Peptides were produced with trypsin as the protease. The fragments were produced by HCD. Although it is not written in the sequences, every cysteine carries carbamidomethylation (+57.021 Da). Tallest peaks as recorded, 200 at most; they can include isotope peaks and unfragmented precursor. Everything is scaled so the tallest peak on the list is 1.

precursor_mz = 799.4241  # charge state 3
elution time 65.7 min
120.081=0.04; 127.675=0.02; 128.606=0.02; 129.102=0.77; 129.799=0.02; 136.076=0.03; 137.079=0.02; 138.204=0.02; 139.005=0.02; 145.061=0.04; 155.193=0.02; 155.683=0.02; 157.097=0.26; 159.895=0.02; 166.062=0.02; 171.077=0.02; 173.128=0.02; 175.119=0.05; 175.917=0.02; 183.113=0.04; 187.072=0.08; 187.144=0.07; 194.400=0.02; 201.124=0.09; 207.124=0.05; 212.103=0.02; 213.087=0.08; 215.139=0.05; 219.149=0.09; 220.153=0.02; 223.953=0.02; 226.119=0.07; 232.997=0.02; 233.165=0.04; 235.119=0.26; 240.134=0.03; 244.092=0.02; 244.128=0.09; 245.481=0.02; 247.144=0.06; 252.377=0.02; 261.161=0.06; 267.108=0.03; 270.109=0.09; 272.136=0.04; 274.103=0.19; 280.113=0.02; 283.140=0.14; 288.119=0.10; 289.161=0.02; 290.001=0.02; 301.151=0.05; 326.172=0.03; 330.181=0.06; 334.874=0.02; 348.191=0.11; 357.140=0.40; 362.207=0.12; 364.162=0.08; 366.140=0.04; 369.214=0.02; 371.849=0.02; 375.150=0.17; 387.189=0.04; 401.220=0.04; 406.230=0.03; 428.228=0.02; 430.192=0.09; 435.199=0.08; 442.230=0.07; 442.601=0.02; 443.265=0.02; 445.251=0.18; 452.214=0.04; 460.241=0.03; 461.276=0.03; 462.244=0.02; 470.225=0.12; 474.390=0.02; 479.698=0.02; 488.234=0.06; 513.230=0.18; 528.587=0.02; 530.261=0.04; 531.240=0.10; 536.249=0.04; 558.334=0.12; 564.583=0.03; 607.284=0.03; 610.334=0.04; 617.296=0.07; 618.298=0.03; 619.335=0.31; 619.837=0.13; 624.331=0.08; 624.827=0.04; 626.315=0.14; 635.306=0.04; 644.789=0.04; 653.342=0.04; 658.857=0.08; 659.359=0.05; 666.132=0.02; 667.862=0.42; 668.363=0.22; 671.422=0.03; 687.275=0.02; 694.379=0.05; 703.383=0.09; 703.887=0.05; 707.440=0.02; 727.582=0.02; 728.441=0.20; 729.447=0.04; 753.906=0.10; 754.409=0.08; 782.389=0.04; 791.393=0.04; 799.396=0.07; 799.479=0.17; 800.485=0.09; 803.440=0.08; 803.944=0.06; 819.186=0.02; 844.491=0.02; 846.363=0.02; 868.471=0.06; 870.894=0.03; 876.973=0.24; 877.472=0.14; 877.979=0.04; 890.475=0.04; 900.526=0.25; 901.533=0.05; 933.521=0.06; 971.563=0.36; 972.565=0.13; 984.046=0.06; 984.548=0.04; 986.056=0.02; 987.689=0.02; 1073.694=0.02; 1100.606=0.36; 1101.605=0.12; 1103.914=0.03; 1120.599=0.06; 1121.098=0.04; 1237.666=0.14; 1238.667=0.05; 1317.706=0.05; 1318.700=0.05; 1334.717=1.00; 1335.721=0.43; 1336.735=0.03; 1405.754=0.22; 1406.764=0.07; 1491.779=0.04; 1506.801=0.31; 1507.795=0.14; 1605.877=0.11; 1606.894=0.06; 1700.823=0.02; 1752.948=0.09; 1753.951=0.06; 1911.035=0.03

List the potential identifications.
1. (carb)-ISGETIFVTAPHEATAGIIGVNR, probability 99%

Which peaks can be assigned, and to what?
imm. F (120.08), a1 (129.10), internal SG (145.06), b1 (157.10), internal VT-CO (173.13), y1 (175.12), internal VT-H2O (183.11), internal GE (187.07), internal TI-CO (187.14), internal VT (201.12), internal PH-CO (207.12), internal TI (215.14), internal FV-CO (219.15), internal FV-CO 13C (220.15), b2-H2O (226.12), internal IF-CO (233.17), internal PH (235.12), b2 (244.13), internal FV (247.14), internal IF (261.16), internal HE (267.11), internal GET-H2O (270.11), y2-NH3 (272.14), internal SGE (274.10), b3-H2O (283.14), internal GET (288.12), y2 (289.16), b3 (301.15), internal FVT-H2O (330.18), internal FVT (348.19), internal TIF (362.21), internal PHE (364.16), internal VTAP (369.21), internal SGET (375.15), y4-NH3 (428.23), b4 (430.19), internal APHE (435.20), y4 (445.25), internal TIFV (461.28), b5-H2O (513.23), b5 (531.24), internal PHEAT (536.25), y5 (558.33), internal PHEATA (607.28), y12-H2O++ (610.33), y12++ (619.34), y12++ 13C (619.84), b6-H2O (626.32), y13-H2O++ (658.86), y13-H2O++ 13C (659.36), y13++ (667.86), y13++ 13C (668.36), y6 (671.42), y14-H2O++ (694.38), y14++ (703.38), y14++ 13C (703.89), y7 (728.44), y7 13C (729.45), y15++ (753.91), y15++ 13C (754.41), b7 (791.39), y16++ (803.44), y16++ 13C (803.94), y17++ (876.97), y17++ 13C (877.47), y17++ 13C2 (877.98), y9 (900.53), y9 13C (901.53), y18++ (933.52), y10 (971.56), y10 13C (972.57), y19++ (984.05), y19++ 13C (984.55), y11 (1100.61), y11 13C (1101.61), y12 (1237.67), y12 13C (1238.67), y13 (1334.72), y13 13C (1335.72), y13 13C2 (1336.74), y14 (1405.75), y14 13C (1406.76), y15 (1506.80), y15 13C (1507.80), y16 (1605.88), y16 13C (1606.89), y17 (1752.95), y17 13C (1753.95)

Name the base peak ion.
The peak at m/z 1334.717 is assigned to y13, which represents the last 13 residues (PHEATAGIIGVNR), charge 1+.

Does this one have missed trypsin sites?
Count: 0.

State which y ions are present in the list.
y1, y2, y4, y5, y6, y7, y9, y10, y11, y12, y13, y14, y15, y16, y17, y18 and y19.

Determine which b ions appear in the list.
b1, b2, b3, b4, b5 and b7.